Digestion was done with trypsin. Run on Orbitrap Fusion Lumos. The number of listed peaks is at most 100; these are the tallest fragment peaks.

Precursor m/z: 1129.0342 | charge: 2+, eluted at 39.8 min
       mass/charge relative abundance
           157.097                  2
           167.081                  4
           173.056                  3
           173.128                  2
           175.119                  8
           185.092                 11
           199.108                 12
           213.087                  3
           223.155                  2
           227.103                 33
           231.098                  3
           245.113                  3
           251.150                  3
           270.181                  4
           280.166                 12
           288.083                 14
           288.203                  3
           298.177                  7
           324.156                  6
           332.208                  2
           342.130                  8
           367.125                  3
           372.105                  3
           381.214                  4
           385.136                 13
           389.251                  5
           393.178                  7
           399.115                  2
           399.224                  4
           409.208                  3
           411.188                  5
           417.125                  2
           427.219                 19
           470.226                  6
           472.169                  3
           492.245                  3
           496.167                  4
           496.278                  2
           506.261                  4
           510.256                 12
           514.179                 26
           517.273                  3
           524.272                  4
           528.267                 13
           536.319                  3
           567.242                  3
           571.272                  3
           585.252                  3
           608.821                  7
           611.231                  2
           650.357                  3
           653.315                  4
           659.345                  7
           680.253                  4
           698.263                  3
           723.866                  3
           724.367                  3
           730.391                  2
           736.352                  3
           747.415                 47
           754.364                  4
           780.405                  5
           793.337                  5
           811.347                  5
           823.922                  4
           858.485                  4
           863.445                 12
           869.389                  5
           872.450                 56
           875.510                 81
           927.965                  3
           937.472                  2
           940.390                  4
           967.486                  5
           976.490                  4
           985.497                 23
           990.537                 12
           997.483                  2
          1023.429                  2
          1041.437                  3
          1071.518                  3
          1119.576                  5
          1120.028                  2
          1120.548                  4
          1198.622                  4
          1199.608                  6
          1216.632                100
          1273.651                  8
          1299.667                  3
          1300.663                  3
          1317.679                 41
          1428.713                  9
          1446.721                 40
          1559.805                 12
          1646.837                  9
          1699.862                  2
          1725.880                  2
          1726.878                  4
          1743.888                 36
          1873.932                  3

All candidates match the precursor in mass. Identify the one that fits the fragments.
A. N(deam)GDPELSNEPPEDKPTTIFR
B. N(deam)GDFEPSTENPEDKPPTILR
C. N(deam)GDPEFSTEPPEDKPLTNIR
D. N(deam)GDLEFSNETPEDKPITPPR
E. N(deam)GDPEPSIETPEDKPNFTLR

Final answer: E, N(deam)GDPEPSIETPEDKPNFTLR. The b and y ion matches total 10 for A, 6 for B, 10 for C, 5 for D and 32 for E.

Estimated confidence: 0.99
Fragment annotation: 157.097: internal-PS-CO | 167.081: internal-PS-H2O | 173.056: b2 | 175.119: y1 | 185.092: internal-PS | 199.108: internal-TP | 213.087: internal-DP | 227.103: internal-PE | 231.098: internal-ET | 280.166: internal-PSI-H2O | 288.083: b3 | 288.203: y2 | 298.177: internal-PSI | 324.156: internal-PEP | 342.130: internal-DPE | 367.125: b4-H2O | 385.136: b4 | 389.251: y3 | 411.188: internal-PEPS | 427.219: internal-EPSI | 470.226: internal-PEDK | 496.167: b5-H2O | 514.179: b5 | 524.272: internal-PEPSI | 528.267: internal-PSIET | 536.319: y4 | 608.821: y10++ | 611.231: b6 | 650.357: y5 | 653.315: internal-PEPSIE | 659.345: y11++ | 680.253: b7-H2O | 698.263: b7 | 723.866: y12++ | 724.367: y12++ isotope | 730.391: y6-NH3 | 747.415: y6 | 780.405: y13++ | 793.337: b8-H2O | 811.347: b8 | 823.922: y14++ | 858.485: y7-NH3 | 863.445: y15-H2O++ | 872.450: y15++ | 875.510: y7 | 927.965: y16-H2O++ | 940.390: b9 | 976.490: y17-H2O++ | 985.497: y17++ | 990.537: y8 | 1023.429: b10-H2O | 1041.437: b10 | 1071.518: y19++ | 1119.576: y9 | 1120.028: prec-H2O++ | 1198.622: y10-H2O | 1199.608: y10-NH3 | 1216.632: y10 | 1299.667: y11-H2O | 1300.663: y11-NH3 | 1317.679: y11 | 1428.713: y12-H2O | 1446.721: y12 | 1559.805: y13 | 1646.837: y14 | 1725.880: y15-H2O | 1726.878: y15-NH3 | 1743.888: y15